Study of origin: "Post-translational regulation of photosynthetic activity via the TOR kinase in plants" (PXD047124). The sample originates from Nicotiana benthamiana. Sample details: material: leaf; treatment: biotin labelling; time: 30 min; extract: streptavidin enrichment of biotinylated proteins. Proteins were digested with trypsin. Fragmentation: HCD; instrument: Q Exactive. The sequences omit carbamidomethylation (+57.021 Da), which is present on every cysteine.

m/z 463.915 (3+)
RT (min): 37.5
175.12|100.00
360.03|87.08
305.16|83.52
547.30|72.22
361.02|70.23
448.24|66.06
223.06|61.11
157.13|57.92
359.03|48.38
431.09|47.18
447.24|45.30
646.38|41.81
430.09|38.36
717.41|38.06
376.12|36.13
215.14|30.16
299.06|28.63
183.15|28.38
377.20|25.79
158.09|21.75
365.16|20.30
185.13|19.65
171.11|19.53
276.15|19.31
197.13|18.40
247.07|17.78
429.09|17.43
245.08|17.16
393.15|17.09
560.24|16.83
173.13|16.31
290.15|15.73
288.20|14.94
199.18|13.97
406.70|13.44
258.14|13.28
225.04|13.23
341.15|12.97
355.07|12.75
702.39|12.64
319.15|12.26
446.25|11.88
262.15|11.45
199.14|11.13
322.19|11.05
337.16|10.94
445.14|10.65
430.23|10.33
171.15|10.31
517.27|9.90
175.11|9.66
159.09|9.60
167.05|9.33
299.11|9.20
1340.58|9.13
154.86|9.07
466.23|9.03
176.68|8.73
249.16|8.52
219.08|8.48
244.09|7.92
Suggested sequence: ALMDEIAVVATEK, confident, 99%
Monoisotopic mass: 1388.7221 Da | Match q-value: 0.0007 | Residues the ladder does not order: A1-L2, M3-E5, E12-K13
Labelled peaks: 547.30 (y5), 448.24 (y4), 157.13 (a2), 646.38 (y6), 717.41 (y7), 376.12 (int. MDE), 377.20 (y3), 185.13 (b2), 276.15 (y2), 560.24 (b5), 258.14 (y2-H2O), 430.23 (y4-H2O)